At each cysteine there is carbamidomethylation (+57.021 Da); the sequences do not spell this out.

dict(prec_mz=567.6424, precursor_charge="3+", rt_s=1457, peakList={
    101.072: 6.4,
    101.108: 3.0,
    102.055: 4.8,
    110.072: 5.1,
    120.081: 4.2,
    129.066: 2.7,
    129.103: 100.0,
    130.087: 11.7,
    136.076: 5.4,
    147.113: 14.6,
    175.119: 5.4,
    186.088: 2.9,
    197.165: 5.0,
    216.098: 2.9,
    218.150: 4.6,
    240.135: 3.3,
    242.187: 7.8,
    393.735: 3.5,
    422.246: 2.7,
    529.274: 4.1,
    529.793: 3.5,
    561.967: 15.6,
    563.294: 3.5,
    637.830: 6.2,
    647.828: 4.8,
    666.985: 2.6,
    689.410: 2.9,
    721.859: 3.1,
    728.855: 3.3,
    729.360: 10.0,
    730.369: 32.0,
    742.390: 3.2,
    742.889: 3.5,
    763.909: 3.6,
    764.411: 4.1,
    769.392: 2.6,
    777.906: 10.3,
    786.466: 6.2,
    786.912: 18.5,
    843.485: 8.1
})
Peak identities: y1 +K = 147.11 | y2 +A = 218.15 | y6 = 689.41 | y7 +P = 786.47 | y7^2 = 393.74 | y8 +G = 843.49 | y8^2 = 422.25 | y10^2 +SQ = 529.79 | y12^2 +SE = 637.83 | y15^2 +LGQ = 786.91 | b2 +KL = 242.19 | b7 = 730.37 | b14^2 = 742.39 | b15^2 +A = 777.91 | y1-H2O = 129.10 | y1-NH3 = 130.09 | y14-NH3^2 = 721.86 | b15-NH3^2 = 769.39 | a1 = 101.11 | parent-NH3^3 = 561.97 | int(GQ) = 186.09 | int(QS) = 216.10 | imm. Q = 101.07 | imm. E = 102.06 | imm. F = 120.08 | b14^2 isotope = 742.89
Suggested sequence: KLGQSESQGPPRAFAK, 0.99
Monoisotopic mass: 1699.9006 Da | Precursor error: +2.8 ppm | Intensity explained: 82% | From protein: 26S proteasome non-ATPase regulatory subunit 9 (PSMD9, O00233) | Location: 123-138 | Neutral mass: 1699.905 Da | Stretches of unproven order: G3-Q4, S5-E6, P11-F14

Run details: Organism of origin: Homo sapiens. Recorded for this sample: strain: K562; material: cytoplasmic fraction; extract: total protein; method: nanoLC-MS/MS Q Exactive Plus, data-dependent; fraction: unfractionated. Proteins were cut into peptides with trypsin. The spectra were recorded with HCD fragmentation.